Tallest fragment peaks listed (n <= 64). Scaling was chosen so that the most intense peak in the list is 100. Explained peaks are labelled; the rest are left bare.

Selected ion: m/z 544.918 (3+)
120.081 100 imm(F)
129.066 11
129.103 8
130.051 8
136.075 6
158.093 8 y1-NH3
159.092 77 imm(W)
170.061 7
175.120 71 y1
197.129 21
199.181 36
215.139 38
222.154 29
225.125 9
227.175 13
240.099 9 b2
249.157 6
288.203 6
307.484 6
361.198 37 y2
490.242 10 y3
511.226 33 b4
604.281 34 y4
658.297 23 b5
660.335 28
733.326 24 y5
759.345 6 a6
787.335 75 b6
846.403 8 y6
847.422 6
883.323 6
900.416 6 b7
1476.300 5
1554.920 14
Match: [Gln->pyro-Glu]-QQDRFELENEWR
Estimated confidence: 0.99
Molecular formula: C71H101N21O24
Calculated monoisotopic mass: 1631.7328 Da
Matched intensity: 66%
From protein: Metal resistance protein YCF1 (SMACR_01966, A0A8S8ZFP1)
Position in protein: 1189-1200
Protein's organism: Sordaria macrospora
Observed mass: 1631.732 Da
Residues whose order the peaks leave open: Q1-Q2, D3-R4

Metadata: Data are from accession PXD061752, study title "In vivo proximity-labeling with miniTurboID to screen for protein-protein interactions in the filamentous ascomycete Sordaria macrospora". The origin of the sample is Sordaria macrospora. Sample details: material: mycelium, biotin affinity-enriched proteins; medium: Biomalt maize medium. Proteolysis was carried out with trypsin. Spectra were acquired on Q Exactive HF. Fragment m/z values are singly charged equivalents where a charge could be assigned, and as recorded otherwise.